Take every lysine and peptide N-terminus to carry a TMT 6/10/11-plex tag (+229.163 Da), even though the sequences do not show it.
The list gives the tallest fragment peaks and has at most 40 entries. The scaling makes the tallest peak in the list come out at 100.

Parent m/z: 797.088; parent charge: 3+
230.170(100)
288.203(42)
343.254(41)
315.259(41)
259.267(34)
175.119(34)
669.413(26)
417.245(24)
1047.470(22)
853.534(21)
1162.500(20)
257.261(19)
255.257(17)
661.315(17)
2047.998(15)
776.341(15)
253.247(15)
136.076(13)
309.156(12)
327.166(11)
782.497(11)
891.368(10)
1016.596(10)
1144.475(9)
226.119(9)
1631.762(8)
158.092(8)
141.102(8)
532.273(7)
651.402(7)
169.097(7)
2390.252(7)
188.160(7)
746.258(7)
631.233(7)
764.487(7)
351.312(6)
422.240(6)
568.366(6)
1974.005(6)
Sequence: LPAGTIAYLVNRDDEDELR
Certainty: confident
Modifications: only the fixed ones
Theoretical neutral mass: 2388.2488 Da
Share of listed intensity explained: 72%
Bonds covered: 14 of 18
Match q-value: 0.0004
Precursor neutral mass: 2388.242 Da
Explained peaks: y1 = 175.119 | y2 = 288.203 | y3 = 417.245 | y4 = 532.273 | y5 = 661.315 | y6 = 776.341 | y7 = 891.368 | y8 = 1047.470 | b1 = 343.254 | b4 = 568.366 | b5 = 669.413 | b6 = 782.497 | b7 = 853.534 | b8 = 1016.596 | y1-NH3 = 158.092 | b5-H2O = 651.402 | b6-H2O = 764.487 | a1 = 315.259 | int PA-CO = 141.102 | int PA = 169.097 | int PAG = 226.119 | int PAGT = 327.166 | immonium Y = 136.076 | cleaved tag = 230.170

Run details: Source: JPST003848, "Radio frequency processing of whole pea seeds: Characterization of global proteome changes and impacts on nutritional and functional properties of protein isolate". The material is from Lathyrus oleraceus subsp. oleraceus. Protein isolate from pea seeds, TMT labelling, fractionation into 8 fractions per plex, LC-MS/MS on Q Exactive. Experimental condition: material: seed protein isolate. Protein cleavage by trypsin. Tandem mass spectra were obtained on Q Exactive.